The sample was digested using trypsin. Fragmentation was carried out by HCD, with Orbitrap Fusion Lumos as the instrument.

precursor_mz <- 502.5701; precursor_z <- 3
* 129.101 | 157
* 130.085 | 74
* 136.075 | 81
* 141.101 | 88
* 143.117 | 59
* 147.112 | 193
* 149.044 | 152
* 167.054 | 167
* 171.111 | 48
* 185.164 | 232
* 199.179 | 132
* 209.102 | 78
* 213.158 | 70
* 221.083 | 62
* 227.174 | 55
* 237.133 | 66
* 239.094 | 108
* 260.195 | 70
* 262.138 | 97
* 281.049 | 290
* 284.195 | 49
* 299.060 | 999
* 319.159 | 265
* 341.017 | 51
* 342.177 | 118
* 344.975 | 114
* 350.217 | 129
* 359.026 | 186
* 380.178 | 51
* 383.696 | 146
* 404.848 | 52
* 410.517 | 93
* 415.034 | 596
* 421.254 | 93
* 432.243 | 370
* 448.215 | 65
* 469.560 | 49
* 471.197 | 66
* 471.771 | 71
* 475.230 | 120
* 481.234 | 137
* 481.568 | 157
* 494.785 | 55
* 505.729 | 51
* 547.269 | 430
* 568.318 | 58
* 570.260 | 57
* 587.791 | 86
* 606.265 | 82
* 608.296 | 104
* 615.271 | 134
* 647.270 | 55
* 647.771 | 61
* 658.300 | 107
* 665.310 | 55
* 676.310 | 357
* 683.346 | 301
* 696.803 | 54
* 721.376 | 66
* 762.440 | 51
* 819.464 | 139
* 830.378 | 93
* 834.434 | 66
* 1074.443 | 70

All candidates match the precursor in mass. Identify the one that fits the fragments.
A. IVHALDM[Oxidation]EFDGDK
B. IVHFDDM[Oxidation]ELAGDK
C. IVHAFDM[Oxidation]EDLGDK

C. Number of matched b and y ions: 8 for A, 7 for B and 16 for C.

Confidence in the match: 99%
Ions assigned:
| m/z | ion |
|---|---|
| 147.112 | y1 |
| 262.138 | y2 |
| 319.159 | y3 |
| 432.243 | y4 |
| 547.269 | y5 |
| 676.310 | y6 |
| 647.270 | y11++ |
| 696.803 | y12++ |
| 213.158 | b2 |
| 350.217 | b3 |
| 421.254 | b4 |
| 568.318 | b5 |
| 683.346 | b6 |
| 342.177 | b6++ |
| 830.378 | b7 |
| 1074.443 | b9 |
| 129.101 | y1-H2O |
| 130.085 | y1-NH3 |
| 658.300 | y6-H2O |
| 615.271 | y11-CH4SO++ |
| 185.164 | a2 |
| 481.234 | precursor-CH4SO+++ |
| 471.197 | internal HAFD |
| 481.568 | precursor-CH4SO+++ M+1 |
| 647.771 | y11++ M+1 |